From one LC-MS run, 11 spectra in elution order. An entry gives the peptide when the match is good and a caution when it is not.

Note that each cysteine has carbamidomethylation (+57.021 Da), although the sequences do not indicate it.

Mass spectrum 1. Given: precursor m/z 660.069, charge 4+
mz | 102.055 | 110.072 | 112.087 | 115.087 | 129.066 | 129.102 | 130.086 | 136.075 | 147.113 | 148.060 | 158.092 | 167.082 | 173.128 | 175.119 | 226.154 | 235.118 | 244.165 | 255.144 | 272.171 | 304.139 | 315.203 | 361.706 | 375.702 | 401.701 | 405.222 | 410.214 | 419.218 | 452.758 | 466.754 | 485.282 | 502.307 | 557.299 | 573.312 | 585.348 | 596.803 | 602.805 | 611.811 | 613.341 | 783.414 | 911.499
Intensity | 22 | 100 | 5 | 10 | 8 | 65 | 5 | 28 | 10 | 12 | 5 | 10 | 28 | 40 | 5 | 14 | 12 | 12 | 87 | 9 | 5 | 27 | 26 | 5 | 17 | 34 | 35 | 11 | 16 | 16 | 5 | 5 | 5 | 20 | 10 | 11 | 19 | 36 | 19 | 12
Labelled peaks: 175.119 y1 | 272.171 y2 | 485.282 b4 | 613.341 b5 | 375.702 b6++ | 419.218 b7++ | 158.092 y1-NH3 | 255.144 y2-NH3 | 783.414 y8-H3PO4 | 911.499 y9-H3PO4 | 573.312 y11-H3PO4++ | 410.214 b7-H2O++ | 466.754 b8-H2O++ | 585.348 a5 | 235.118 internal PH | 110.072 imm H | 112.087 imm R-NH3 | 136.075 imm Y
Suggested sequence: RISQQHSIYIS[Phospho]PHKNGSGLT[Phospho]PR with an M+1 precursor
ID confidence: 40%
Alternative assignments: RISQQHSIYIS[Phospho]PHKNGS[Phospho]GLTPR with an M+1 precursor (prob. 20%); RISQQHS[Phospho]IYISPHKNGSGLT[Phospho]PR with an M+1 precursor (prob. 15%); RISQQHS[Phospho]IYISPHKNGS[Phospho]GLTPR with an M+1 precursor (prob. 10%); another sequence or form (prob. 15%)

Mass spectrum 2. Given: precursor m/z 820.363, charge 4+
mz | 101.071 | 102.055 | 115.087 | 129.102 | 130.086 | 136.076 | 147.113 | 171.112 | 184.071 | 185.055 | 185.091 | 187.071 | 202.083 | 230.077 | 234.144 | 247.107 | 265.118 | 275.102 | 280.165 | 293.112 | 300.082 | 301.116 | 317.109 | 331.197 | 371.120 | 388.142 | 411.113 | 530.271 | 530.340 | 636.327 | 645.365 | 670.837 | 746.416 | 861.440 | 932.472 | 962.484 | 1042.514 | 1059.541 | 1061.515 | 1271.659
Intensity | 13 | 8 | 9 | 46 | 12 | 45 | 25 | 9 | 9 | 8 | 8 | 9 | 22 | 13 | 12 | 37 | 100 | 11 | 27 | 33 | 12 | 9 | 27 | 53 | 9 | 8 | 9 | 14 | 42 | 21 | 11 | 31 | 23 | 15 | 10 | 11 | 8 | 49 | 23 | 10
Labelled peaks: 147.113 y1 | 530.340 y5 | 645.365 y6 | 746.416 y7 | 861.440 y8 | 962.484 y9 | 1059.541 y10 | 530.271 y10++ | 293.112 b2 | 129.102 y1-H2O | 130.086 y1-NH3 | 1042.514 y10-NH3 | 275.102 b2-H2O | 102.055 a1 | 265.118 a2 | 187.071 internal DA | 202.083 internal ND-CO | 230.077 internal ND | 301.116 internal NDA | 101.071 imm Q | 136.076 imm Y
Suggested sequence: EYVS[Phospho]NDAAQSDDEEKLQSQPTDTDGGRLK with an M+2 precursor
ID confidence: 40%
Alternative assignments: EYVSNDAAQS[Phospho]DDEEKLQSQPTDTDGGRLK with an M+2 precursor (prob. 30%); EYVSNDAAQSDDEEKLQS[Phospho]QPTDTDGGRLK with an M+2 precursor (prob. 15%)

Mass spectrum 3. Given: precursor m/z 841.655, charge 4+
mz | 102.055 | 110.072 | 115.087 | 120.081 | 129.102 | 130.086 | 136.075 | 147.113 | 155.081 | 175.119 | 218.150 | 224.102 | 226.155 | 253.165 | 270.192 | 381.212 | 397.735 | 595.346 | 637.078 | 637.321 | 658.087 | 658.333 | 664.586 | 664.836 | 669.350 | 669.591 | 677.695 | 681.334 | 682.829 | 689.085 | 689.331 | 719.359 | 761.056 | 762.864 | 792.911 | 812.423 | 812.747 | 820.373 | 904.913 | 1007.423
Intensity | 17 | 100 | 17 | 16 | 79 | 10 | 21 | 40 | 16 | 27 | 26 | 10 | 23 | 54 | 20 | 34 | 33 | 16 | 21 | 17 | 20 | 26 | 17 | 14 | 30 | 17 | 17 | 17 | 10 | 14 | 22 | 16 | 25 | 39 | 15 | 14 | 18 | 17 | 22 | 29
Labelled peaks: nothing assigned
Suggested sequence: none found

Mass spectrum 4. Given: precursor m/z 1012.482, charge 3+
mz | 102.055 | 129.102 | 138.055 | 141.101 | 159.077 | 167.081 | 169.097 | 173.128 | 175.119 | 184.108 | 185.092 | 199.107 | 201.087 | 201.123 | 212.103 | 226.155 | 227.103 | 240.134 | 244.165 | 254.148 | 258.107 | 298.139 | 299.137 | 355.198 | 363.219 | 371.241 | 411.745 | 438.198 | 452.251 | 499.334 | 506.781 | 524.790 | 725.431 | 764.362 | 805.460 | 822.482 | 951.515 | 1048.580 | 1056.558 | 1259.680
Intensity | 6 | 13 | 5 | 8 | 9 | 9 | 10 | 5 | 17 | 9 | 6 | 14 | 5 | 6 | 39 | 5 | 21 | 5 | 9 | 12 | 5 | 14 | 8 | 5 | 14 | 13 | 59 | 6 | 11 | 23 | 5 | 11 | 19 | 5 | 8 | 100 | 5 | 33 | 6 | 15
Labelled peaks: 175.119 y1 | 371.241 y3 | 499.334 y4 | 725.431 y6 | 363.219 y6++ | 822.482 y7 | 411.745 y7++ | 951.515 y8 | 1048.580 y9 | 524.790 y9++ | 1259.680 y11 | 159.077 b2 | 805.460 y7-NH3 | 254.148 b3-H2O | 244.165 a3 | 173.128 internal SL-CO | 184.108 internal PN-CO | 199.107 internal PE-CO | 201.123 internal SL | 212.103 internal PN | 226.155 internal KP | 227.103 internal PE | 355.198 internal PEK | 438.198 internal PNPE | 452.251 internal PPEK | 102.055 imm E
Suggested sequence: ASLGTGTAS[Phospho]PRTSLEVS[Phospho]PNPEPPEKPVR with an M+1 precursor
ID confidence: 35%
Alternative assignments: ASLGTGT[Phospho]ASPRTSLEVS[Phospho]PNPEPPEKPVR with an M+1 precursor (prob. 10%); ASLGTGTASPRTS[Phospho]LEVS[Phospho]PNPEPPEKPVR with an M+1 precursor (prob. 10%); ASLGT[Phospho]GTASPRTSLEVS[Phospho]PNPEPPEKPVR with an M+1 precursor (prob. 5%); another sequence or form (prob. 40%)

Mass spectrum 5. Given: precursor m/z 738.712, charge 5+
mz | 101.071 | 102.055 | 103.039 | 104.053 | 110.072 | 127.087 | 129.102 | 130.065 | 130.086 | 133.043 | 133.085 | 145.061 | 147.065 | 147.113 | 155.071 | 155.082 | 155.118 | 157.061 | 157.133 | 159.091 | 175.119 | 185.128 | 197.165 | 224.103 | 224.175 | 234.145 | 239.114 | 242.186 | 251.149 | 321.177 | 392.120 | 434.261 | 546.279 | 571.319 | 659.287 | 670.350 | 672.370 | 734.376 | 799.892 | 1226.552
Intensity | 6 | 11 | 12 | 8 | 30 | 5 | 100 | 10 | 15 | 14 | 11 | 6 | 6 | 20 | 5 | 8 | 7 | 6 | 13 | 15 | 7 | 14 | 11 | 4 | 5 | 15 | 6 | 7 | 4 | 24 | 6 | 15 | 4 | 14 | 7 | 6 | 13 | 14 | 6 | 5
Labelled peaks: 147.113 y1 | 234.145 y2 | 321.177 y3 | 434.261 y4 | 571.319 y5 | 672.370 y6 | 659.287 y12++ | 242.186 b2 | 670.350 b12++ | 734.376 b13++ | 799.892 b14++ | 129.102 y1-H2O | 130.086 y1-NH3 | 224.175 b2-H2O | 157.133 internal IA-CO | 185.128 internal IA | 239.114 internal TH | 251.149 internal HL | 101.071 imm Q | 102.055 imm E | 104.053 imm M | 110.072 imm H | 133.043 imm C(cam) | 159.091 imm W
Suggested sequence: KIALESEGRPEEQMESDNCS[Phospho]GGDDDWTHLSSK with an M+2 precursor
ID confidence: 45%
Alternative assignments: KIALESEGRPEEQMES[Phospho]DNCSGGDDDWTHLSSK with an M+2 precursor (prob. 45%)

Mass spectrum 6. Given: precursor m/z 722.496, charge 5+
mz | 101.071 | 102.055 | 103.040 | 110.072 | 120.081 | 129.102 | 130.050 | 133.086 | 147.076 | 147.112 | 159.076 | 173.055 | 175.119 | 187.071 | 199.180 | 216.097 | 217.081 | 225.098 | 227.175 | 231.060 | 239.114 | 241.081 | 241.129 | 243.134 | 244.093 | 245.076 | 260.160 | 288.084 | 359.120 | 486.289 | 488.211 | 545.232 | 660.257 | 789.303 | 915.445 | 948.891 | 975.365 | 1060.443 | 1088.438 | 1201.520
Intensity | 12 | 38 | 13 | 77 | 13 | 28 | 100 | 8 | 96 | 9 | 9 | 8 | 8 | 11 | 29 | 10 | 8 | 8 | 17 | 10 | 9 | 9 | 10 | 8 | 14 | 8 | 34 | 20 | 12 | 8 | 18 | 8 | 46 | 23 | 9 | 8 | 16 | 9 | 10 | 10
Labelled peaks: 147.076 y1 | 260.160 y2 | 488.211 b4 | 545.232 b5 | 660.257 b6 | 789.303 b7 | 975.365 b9 | 1088.438 b10 | 1201.520 b11 | 130.050 y1-NH3 | 243.134 y2-NH3 | 241.129 b2-NH3 | 159.076 internal EG-CO | 173.055 internal DG | 187.071 internal EG | 199.180 internal LL-CO | 216.097 internal SQ | 217.081 internal DT | 225.098 internal HS | 227.175 internal LL | 231.060 internal DD | 239.114 internal TH | 244.093 internal QD | 245.076 internal DE | 288.084 internal DDG | 359.120 internal ADDG | 101.071 imm Q | 102.055 imm E | 110.072 imm H
Suggested sequence: TRDDGDEEGLLTHS[Phospho]EEELEHSQDTDADDGALQ with an M+1 precursor
ID confidence: 35%
Alternative assignments: TRDDGDEEGLLTHSEEELEHS[Phospho]QDTDADDGALQ with an M+1 precursor (prob. 25%); TRDDGDEEGLLT[Phospho]HSEEELEHSQDTDADDGALQ with an M+1 precursor (prob. 20%); TRDDGDEEGLLTHSEEELEHSQDT[Phospho]DADDGALQ with an M+1 precursor (prob. 10%)

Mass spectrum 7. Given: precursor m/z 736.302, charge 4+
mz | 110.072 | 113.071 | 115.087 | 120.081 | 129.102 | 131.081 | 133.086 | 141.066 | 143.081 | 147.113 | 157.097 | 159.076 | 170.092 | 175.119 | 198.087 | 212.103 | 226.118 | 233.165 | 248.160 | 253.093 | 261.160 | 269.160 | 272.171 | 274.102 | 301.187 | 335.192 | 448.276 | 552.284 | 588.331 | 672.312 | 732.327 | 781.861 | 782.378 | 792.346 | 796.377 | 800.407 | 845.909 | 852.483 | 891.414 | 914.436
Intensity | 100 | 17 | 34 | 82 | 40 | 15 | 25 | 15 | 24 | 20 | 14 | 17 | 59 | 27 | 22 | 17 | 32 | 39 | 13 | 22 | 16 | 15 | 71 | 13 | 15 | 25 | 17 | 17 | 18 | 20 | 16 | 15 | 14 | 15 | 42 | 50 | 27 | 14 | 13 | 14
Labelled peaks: 147.113 y1 | 301.187 y3 | 588.331 y5 | 800.407 y7 | 796.377 y14++ | 845.909 y15++ | 914.436 y16++ | 157.097 b2 | 226.118 b3-H3PO4 | 129.102 a2 | 274.102 internal EGS | 110.072 imm H | 120.081 imm F
Suggested sequence: VGS[Phospho]AS[Phospho]S[Phospho]EGSIHVAMGNFRDPDRMPGK
ID confidence: 30%
Alternative assignments: VGS[Phospho]ASS[Phospho]EGS[Phospho]IHVAMGNFRDPDRMPGK (prob. 25%); VGS[Phospho]AS[Phospho]SEGS[Phospho]IHVAMGNFRDPDRMPGK (prob. 20%); VGSAS[Phospho]S[Phospho]EGS[Phospho]IHVAMGNFRDPDRMPGK (prob. 15%)

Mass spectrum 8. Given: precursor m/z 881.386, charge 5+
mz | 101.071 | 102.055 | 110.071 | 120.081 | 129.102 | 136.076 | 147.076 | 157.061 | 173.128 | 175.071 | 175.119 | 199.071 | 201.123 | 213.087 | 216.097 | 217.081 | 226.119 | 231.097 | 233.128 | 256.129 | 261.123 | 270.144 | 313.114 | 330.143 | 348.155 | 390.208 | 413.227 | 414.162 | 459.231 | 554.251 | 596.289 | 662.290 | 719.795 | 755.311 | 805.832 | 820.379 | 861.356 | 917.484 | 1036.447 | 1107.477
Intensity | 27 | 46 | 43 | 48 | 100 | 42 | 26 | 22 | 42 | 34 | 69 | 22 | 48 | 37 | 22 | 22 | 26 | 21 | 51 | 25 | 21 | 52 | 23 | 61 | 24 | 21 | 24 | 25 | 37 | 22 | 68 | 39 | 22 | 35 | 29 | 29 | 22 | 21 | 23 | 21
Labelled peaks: 175.119 y1 | 390.208 y3 | 175.071 b2 | 917.484 b9 | 459.231 y4-H3PO4 | 596.289 y5-H3PO4 | 820.379 y7-H3PO4 | 1036.447 y9-H3PO4 | 1107.477 y10-H3PO4 | 554.251 y10-H3PO4++ | 662.290 y12-H3PO4++ | 719.795 y13-H3PO4++ | 755.311 y14-H3PO4++ | 805.832 y15-H3PO4++ | 157.061 b2-H2O | 270.144 b3-H2O | 147.076 a2 | 173.128 internal SI-CO | 199.071 internal ES-H2O | 201.123 internal SI | 213.087 internal DP | 216.097 internal NT | 217.081 internal ES | 231.097 internal TE | 233.128 internal PY-CO | 261.123 internal PY | 330.143 internal PYS-H2O | 348.155 internal PYS | 414.162 internal PDSN | 101.071 imm Q | 102.055 imm E | 110.071 imm H | 136.076 imm Y
Suggested sequence: SSISSVLKDPDSNPYSLLDNTESDQTADTDASESHHS[Phospho]TNR with an M+2 precursor
ID confidence: 80%
Alternative assignments: SSISSVLKDPDSNPYSLLDNTESDQTADTDASESHHST[Phospho]NR with an M+2 precursor (prob. 5%); another sequence or form (prob. 15%)

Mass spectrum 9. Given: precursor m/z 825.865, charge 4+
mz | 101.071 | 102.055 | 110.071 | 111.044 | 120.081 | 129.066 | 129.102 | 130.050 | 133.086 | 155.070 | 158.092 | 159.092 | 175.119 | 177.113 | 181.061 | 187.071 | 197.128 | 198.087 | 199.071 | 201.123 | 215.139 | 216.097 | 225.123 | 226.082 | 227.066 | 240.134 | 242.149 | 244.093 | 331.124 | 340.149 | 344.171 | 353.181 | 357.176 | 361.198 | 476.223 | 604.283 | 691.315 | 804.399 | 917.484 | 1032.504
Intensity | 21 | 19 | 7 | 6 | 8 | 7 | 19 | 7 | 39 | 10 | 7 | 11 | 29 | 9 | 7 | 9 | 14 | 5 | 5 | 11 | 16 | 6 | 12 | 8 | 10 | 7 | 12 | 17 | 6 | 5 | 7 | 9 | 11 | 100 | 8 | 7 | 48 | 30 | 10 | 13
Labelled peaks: 175.119 y1 | 361.198 y2 | 476.223 y3 | 604.283 y4 | 691.315 y5 | 804.399 y6 | 917.484 y7 | 1032.504 y8 | 158.092 y1-NH3 | 344.171 y2-NH3 | 225.123 b2-H2O | 353.181 b3-H2O | 102.055 a1 | 215.139 a2 | 187.071 internal AD | 198.087 internal SQ-H2O | 201.123 internal LS | 216.097 internal SQ | 226.082 internal EN-H2O | 242.149 internal LQ | 244.093 internal EN | 331.124 internal SQD | 357.176 internal LQD | 101.071 imm Q | 159.092 imm W
Suggested sequence: ELQKKEEENADS[Phospho]DDEGELQDLLSQDWR with an M+1 precursor
ID confidence: 85%
Alternative assignments: another sequence or form (prob. 15%)
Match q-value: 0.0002

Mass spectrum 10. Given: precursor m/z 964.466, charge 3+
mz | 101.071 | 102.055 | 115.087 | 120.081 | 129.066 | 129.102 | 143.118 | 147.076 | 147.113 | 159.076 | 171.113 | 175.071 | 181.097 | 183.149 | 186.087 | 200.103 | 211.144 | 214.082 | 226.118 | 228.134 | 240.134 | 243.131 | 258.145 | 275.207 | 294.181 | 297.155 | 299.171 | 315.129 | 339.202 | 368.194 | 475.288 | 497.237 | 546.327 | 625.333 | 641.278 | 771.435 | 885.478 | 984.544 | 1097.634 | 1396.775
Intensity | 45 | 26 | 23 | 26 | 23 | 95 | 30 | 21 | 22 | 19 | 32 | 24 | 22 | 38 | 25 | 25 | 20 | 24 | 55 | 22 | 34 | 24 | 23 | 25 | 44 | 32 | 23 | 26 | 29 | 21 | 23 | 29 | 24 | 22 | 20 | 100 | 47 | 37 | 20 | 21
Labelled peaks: 147.113 y1 | 275.207 y2 | 475.288 y4 | 546.327 y5 | 771.435 y7 | 885.478 y8 | 984.544 y9 | 1097.634 y10 | 1396.775 y13 | 175.071 b2 | 129.102 y1-H2O | 214.082 b3-H2O | 315.129 b4-H2O | 147.076 a2 | 297.155 internal PQA | 299.171 internal LQG | 339.202 internal PLQ | 368.194 internal PQAA | 497.237 internal PQAAE | 625.333 internal PQAAEK | 101.071 imm Q | 102.055 imm E | 120.081 imm F
Suggested sequence: SSGTASS[Phospho]VAFT[Phospho]PLQGLEIVNPQAAEKK with an M+1 precursor
ID confidence: 30%
Alternative assignments: SSGTAS[Phospho]SVAFT[Phospho]PLQGLEIVNPQAAEKK with an M+1 precursor (prob. 30%); SSGTAS[Phospho]S[Phospho]VAFTPLQGLEIVNPQAAEKK with an M+1 precursor (prob. 10%); SSGT[Phospho]ASSVAFT[Phospho]PLQGLEIVNPQAAEKK with an M+1 precursor (prob. 5%); another sequence or form (prob. 25%)

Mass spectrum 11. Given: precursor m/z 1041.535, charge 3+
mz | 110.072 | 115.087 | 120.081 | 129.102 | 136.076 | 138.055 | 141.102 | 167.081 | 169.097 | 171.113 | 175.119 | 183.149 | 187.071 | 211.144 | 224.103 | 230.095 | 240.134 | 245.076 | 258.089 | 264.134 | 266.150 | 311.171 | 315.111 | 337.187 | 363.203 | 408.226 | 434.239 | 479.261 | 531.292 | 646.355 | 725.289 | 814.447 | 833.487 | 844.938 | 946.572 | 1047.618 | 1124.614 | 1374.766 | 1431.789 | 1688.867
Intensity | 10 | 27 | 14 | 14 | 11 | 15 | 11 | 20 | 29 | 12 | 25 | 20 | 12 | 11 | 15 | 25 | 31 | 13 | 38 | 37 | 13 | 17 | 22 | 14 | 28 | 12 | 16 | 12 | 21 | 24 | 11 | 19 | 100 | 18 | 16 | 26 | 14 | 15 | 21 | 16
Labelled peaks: 175.119 y1 | 833.487 y7 | 946.572 y8 | 1047.618 y9 | 1374.766 y12 | 1431.789 y13 | 1688.867 y15 | 844.938 y15++ | 646.355 b7-H3PO4 | 814.447 b9-H3PO4 | 1124.614 b13-H3PO4 | 240.134 internal APA | 266.150 internal PPA | 311.171 internal APAA | 315.111 internal PCG | 337.187 internal PAPA | 363.203 internal PPPA | 408.226 internal PAPAA | 434.239 internal PPAPA | 479.261 internal PAPAAA | 531.292 internal PPPAPA | 120.081 imm F
Suggested sequence: TIS[Phospho]PPPAPAPAAAPLPCGPTETIPSFLLTR with an M+2 precursor
ID confidence: 75%
Alternative assignments: T[Phospho]ISPPPAPAPAAAPLPCGPTETIPSFLLTR with an M+2 precursor (prob. 15%)

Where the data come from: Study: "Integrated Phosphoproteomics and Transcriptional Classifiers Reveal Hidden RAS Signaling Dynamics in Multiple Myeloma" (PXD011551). Origin (species): Homo sapiens. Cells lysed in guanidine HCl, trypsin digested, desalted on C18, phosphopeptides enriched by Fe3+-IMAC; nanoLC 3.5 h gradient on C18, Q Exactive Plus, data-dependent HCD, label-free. Recorded for this sample: health: multiple myeloma; strain: MM.1S; extract: phosphopeptide enrichment (Fe3+-IMAC). Protein digestion was performed with trypsin. Mass spectrometer: Q Exactive Plus. Fragmentation method: HCD.